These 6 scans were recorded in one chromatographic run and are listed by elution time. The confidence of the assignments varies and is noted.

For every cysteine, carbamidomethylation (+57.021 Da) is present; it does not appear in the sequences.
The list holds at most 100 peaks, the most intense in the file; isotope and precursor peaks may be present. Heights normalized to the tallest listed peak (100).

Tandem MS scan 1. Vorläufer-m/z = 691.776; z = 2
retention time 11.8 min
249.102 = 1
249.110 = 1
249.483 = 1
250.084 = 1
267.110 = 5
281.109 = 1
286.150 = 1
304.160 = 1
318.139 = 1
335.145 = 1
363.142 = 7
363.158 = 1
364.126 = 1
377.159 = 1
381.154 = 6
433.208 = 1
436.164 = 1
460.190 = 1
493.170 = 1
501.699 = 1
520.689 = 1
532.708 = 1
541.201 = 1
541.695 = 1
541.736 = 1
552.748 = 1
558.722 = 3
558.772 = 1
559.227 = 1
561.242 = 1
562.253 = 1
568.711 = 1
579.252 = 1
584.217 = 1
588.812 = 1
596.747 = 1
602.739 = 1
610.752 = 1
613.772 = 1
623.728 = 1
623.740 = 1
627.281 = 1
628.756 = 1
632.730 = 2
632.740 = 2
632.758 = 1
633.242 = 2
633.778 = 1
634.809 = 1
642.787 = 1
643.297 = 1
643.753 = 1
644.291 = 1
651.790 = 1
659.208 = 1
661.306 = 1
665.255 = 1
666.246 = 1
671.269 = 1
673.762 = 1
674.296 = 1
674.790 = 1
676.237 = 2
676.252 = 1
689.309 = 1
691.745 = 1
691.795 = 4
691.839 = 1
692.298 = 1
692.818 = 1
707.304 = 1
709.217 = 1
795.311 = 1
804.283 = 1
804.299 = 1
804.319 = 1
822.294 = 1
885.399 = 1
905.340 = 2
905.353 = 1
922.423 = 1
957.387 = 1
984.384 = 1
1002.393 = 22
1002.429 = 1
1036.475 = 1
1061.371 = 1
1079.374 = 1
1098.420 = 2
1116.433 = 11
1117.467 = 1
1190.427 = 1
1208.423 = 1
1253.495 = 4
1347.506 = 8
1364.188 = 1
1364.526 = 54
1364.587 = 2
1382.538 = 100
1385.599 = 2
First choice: EHNPTQY[Phospho]EER
Posterior probability: 99%
Observed mass: 1381.537 Da
Stretches of unproven order: none
Assignments:
304.160,y2
433.208,y3
676.237,y4
804.299,y5
905.340,y6
1002.393,y7
501.699,y7++
1116.433,y8
558.722,y8++
1253.495,y9
267.110,b2
381.154,b3
579.252,b5
707.304,b6
1079.374,b8
1208.423,b9
286.150,y2-H2O
659.208,y4-NH3
984.384,y7-H2O
1098.420,y8-H2O
249.102,b2-H2O
363.142,b3-H2O
364.126,b3-NH3
460.190,b4-H2O
561.242,b5-H2O
689.309,b6-H2O
1061.371,b8-H2O
1190.427,b9-H2O
642.787,p-H3PO4++
1382.538,p
559.227,y8++ iso1

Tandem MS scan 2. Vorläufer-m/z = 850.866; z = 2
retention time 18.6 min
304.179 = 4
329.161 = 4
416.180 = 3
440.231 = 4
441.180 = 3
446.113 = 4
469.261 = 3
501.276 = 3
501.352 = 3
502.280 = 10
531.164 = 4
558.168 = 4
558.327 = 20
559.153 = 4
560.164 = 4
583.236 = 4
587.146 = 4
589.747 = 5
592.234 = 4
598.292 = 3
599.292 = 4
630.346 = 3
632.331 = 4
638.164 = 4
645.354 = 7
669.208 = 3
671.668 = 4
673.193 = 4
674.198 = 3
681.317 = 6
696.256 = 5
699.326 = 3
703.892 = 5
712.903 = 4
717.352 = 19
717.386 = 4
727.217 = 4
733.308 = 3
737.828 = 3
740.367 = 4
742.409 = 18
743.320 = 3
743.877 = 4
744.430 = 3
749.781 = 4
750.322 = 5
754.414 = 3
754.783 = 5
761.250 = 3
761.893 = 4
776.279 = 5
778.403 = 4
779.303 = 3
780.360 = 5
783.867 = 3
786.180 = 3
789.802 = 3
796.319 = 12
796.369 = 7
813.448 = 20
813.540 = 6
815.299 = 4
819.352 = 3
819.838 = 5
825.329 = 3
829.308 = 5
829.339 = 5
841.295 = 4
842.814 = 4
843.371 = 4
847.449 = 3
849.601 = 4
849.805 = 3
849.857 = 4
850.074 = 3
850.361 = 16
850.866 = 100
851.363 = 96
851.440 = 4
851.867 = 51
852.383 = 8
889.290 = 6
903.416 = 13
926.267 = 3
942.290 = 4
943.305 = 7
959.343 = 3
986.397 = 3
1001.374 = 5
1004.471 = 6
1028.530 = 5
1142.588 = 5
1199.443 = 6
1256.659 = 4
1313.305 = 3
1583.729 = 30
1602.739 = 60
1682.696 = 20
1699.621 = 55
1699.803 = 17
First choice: NSY[Phospho]NNSQAPSPGLGSK
Posterior probability: 80%
Close rivals: NS[Phospho]YNNSQAPSPGLGSK, probability 10%
Localization is not certain.
Observed mass: 1699.717 Da
Assignments (top candidate):
558.327,y6
645.354,y7
742.409,y8
813.448,y9
1028.530,y11
1142.588,y12
750.322,y14++
559.153,b4
673.193,b5
959.343,b8
942.290,b8-NH3
850.866,p++
851.363,p++ iso1
851.867,p++ iso2

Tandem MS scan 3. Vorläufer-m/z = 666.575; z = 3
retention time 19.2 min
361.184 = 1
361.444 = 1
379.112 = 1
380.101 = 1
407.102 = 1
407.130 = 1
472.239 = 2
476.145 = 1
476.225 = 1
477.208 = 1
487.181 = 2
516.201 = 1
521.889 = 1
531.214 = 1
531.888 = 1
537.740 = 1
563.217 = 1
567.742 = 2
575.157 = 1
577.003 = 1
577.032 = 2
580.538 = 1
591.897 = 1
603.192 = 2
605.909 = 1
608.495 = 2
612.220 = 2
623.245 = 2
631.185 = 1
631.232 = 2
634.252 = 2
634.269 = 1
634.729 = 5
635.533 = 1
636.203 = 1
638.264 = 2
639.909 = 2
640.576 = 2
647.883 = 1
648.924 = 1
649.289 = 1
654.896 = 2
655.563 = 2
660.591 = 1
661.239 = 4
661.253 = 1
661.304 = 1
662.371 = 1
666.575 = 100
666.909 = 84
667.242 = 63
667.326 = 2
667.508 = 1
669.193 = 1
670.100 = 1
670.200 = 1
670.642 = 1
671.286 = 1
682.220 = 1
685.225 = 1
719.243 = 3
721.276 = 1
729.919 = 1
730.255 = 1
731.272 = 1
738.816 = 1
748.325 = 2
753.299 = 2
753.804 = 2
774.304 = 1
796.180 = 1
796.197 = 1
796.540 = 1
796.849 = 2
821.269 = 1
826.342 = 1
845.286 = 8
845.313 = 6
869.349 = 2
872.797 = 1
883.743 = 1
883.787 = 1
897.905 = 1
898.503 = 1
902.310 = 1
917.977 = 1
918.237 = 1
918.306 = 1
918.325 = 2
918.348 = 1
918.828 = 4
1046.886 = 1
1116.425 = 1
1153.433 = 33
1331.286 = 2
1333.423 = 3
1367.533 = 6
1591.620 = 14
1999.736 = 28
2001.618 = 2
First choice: YY[Phospho]SHVDYRDY[Phospho]DEGR
Posterior probability: 90%
Close rivals: Y[Phospho]YSHVDYRDY[Phospho]DEGR, probability 10%
Localization is not certain.
Observed mass: 1996.703 Da
Stretches of unproven order: S3-H4, Y7-D9, Y10-D11, G13-R14
Assignments (top candidate):
361.184,y3
719.243,y5
1153.433,y8
634.729,y9++
1367.533,y10
1591.620,y12
531.214,y12+++
612.220,y13+++
407.102,b2
631.185,b4
845.286,b6
883.787,b12++
487.181,y7-NH3++
631.232,b9-H2O++
379.112,a2
666.575,p+++
666.909,p+++ iso1
667.242,p+++ iso2

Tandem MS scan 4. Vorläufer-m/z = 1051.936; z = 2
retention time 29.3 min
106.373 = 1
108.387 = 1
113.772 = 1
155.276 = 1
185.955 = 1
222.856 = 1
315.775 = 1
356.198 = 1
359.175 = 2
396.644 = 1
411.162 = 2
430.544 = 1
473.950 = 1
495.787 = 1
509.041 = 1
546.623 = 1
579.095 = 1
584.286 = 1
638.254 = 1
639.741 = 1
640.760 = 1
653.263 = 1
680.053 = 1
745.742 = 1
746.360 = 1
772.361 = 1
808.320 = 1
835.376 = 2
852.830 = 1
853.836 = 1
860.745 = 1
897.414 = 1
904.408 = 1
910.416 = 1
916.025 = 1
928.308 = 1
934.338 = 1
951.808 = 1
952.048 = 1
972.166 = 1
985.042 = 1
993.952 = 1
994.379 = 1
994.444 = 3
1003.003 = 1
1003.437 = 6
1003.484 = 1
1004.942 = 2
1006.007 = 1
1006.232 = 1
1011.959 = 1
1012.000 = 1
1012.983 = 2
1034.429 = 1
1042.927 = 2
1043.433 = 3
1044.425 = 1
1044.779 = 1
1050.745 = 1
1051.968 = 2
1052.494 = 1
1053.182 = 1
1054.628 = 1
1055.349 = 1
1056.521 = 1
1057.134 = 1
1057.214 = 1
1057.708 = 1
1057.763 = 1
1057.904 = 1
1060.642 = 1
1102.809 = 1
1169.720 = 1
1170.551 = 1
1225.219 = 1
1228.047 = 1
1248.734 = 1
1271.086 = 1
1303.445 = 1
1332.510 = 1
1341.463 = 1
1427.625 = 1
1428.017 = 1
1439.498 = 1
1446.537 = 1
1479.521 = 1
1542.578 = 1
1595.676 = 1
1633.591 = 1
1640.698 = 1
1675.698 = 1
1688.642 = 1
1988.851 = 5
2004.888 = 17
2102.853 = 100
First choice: NATLAWDSSHSS[Phospho]IQNS[Phospho]PK
Posterior probability: 40%
Close rivals: NAT[Phospho]LAWDSSHSSIQNS[Phospho]PK, probability 15%; NATLAWDSSHS[Phospho]SIQNS[Phospho]PK, probability 15%; NATLAWDS[Phospho]SHSSIQNS[Phospho]PK, probability 10%; anything else, probability 20%
Localization is not certain.
Observed mass: 2101.857 Da
Assignments (top candidate):
411.162,y3
653.263,y5
1446.537,y12
1988.851,y17
772.361,b7
835.376,y7-H3PO4
910.416,y16-H3PO4++
1675.698,b15-NH3
1042.927,p-H2O++
1043.433,p-NH3++
2102.853,p

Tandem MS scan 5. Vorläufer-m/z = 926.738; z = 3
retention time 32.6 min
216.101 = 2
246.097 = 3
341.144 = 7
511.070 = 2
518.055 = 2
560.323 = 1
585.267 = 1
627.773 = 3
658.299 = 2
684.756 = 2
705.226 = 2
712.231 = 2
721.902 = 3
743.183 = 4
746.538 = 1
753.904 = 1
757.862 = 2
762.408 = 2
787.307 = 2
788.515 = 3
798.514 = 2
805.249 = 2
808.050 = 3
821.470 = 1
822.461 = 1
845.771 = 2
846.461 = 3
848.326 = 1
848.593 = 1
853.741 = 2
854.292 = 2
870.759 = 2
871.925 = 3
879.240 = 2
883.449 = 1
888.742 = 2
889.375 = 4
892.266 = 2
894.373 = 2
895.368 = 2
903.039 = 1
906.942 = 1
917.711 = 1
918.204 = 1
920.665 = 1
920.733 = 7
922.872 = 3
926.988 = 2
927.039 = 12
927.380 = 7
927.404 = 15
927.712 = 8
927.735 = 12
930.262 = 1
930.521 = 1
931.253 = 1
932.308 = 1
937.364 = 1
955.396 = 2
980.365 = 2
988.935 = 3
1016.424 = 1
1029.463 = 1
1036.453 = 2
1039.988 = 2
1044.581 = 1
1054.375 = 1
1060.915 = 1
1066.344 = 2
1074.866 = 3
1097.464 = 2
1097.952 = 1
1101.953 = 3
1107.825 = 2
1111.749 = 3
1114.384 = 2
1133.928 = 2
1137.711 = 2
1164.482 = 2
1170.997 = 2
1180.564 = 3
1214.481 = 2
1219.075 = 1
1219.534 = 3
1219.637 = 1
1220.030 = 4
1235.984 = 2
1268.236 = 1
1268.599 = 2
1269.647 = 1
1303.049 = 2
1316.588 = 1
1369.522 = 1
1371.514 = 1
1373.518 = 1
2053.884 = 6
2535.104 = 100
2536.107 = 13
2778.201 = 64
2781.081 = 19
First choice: DQPPFGDSDDSVEADKSS[Phospho]PGIHLER
Posterior probability: 35%
Close rivals: DQPPFGDSDDSVEADKS[Phospho]SPGIHLER, probability 10%; DQPPFGDS[Phospho]DDSVEADKSSPGIHLER, probability 5%; anything else, probability 50%
Localization is not certain.
Observed mass: 2777.192 Da
Assignments (top candidate):
1097.464,y20++
1170.997,y21++
1219.534,y22++
2535.104,y23
341.144,b3
585.267,b5
920.733,p-H2O+++
1220.030,y22++ iso1
2536.107,y23 iso1

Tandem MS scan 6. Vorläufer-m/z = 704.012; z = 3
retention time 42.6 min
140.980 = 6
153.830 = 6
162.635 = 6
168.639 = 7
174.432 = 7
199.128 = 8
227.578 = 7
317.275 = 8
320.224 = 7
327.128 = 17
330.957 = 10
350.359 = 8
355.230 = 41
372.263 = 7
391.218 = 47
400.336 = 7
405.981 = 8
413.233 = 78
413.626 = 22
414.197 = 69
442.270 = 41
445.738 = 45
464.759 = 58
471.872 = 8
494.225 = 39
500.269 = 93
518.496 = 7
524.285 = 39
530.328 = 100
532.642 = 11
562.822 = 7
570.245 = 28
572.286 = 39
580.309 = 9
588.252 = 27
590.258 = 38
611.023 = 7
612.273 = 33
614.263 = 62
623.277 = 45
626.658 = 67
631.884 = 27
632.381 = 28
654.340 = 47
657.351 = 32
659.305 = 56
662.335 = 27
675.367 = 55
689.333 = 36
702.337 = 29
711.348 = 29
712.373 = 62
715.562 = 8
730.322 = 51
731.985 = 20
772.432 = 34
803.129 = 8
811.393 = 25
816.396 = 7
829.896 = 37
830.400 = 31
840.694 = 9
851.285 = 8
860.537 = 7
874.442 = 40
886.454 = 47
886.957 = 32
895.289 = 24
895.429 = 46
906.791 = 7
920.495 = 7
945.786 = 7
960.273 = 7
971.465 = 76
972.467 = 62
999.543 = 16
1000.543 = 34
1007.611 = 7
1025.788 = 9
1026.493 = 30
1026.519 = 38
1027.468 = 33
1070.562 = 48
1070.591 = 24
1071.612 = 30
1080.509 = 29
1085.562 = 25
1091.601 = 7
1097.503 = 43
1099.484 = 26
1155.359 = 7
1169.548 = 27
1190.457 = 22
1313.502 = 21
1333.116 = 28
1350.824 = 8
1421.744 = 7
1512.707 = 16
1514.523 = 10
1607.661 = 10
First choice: GAILSEEELAAMS[Phospho]PTAAAVAK
Posterior probability: 50%
Close rivals: GAILSEEELAAMSPT[Phospho]AAAVAK, probability 40%
Localization is not certain.
Observed mass: 2109.014 Da
Assignments (top candidate):
530.328,y6
895.429,y9
1097.503,y11
355.230,b4
442.270,b5
999.543,y11-H3PO4
500.269,y11-H3PO4++
1070.562,y12-H3PO4
811.393,b8-H2O

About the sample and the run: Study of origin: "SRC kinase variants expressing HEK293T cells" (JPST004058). The sample analysed here came from Homo sapiens. The sample: strain: HEK293T; material: cell lysate; extract: TiO2 phosphopeptide enrichment. Digest: trypsin.